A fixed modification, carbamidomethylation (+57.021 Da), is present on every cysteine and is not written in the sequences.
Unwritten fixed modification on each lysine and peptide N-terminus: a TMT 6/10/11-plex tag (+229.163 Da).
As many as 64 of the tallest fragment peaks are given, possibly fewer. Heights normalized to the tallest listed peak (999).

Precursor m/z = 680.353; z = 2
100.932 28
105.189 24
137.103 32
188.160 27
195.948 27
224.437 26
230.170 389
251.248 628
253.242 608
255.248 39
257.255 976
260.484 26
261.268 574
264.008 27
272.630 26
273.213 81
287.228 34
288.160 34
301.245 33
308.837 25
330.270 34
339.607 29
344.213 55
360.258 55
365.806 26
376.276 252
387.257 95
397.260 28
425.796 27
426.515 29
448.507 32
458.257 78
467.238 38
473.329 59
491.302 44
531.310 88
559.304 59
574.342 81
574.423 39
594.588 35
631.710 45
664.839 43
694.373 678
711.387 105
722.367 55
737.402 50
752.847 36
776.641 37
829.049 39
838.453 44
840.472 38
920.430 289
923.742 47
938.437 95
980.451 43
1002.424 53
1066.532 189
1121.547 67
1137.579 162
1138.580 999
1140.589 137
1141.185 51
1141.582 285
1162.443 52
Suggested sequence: GGNTYM[+15.9949]DK (very likely, 90%)
Modifications: oxidation on M6
Monoisotopic mass: 1358.6906 Da
Share of listed intensity explained: 25%
Backbone bonds with an ion: 6 of 7
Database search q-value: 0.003
Source protein: VWFA domain-containing protein (MGAL_10B003084, A0A8B6ELM7)
Stretches of unproven order: G1-G2
Explained peaks: y1 376.28; y2 491.30; b2 344.21; b3 458.26; b4 559.30; b5 722.37; y3-CH4SO 574.34; y4-CH4SO 737.40; y5-CH4SO 838.45; b7-CH4SO 920.43; a4 531.31; a5 694.37; cleaved tag 230.17

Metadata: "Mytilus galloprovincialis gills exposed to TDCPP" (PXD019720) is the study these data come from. Organism: Mytilus galloprovincialis. Experimental condition: run type: fraction series; material: gills; mixed conditions: control, solvent control (acetone) and TDCPP 10 µg/L at 7 and 28 days; extract: high pH reversed-phase peptide fraction; fraction: fraction 4. Digested with trypsin. Run on LTQ Orbitrap Elite.